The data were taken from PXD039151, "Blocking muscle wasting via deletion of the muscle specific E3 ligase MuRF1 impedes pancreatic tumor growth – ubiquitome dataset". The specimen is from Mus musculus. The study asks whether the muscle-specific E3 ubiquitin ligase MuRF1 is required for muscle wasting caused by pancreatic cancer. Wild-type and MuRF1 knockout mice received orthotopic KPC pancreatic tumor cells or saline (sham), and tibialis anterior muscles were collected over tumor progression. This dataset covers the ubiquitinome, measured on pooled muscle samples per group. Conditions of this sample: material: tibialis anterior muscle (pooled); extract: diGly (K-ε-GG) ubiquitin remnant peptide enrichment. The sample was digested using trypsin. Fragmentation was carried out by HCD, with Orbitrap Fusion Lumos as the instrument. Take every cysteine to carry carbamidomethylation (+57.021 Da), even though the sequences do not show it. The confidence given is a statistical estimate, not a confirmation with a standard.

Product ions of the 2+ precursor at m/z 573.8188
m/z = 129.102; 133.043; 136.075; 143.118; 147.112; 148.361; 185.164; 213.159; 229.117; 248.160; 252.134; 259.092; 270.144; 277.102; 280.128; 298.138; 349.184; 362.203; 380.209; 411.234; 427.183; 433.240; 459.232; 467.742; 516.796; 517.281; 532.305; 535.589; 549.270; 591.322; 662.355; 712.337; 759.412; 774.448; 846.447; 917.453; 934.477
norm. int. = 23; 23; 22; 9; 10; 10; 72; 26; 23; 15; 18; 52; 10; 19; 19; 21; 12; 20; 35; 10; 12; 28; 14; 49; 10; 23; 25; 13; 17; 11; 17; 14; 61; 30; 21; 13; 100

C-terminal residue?
Lysine, i.e. K.

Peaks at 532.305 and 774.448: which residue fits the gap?
The difference is 242.143, which corresponds to lysine (K) with a diglycine remnant of ubiquitin, residue mass 242.138.

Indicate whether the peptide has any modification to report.
Yep: a diglycine remnant of ubiquitin on K4.

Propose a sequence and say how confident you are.
LVCK[+114.0429]VANTK
Posterior probability: 99%

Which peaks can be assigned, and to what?
129.102 (y1-H2O), 133.043 (imm C(cam)), 147.112 (y1), 185.164 (a2), 213.159 (b2), 248.160 (y2), 349.184 (b5-NH3++), 362.203 (y3), 433.240 (y4), 459.232 (y7-NH3++), 467.742 (y7++), 517.281 (y8++), 532.305 (y5), 774.448 (y6), 917.453 (y7-NH3), 934.477 (y7)

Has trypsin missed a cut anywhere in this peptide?
No missed sites.

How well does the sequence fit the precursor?
The deviation from the calculated m/z of 573.8186 is +0.3 ppm.

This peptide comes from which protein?
Myomesin 2 (Myom2, Q14BI5), residues 1148 to 1156.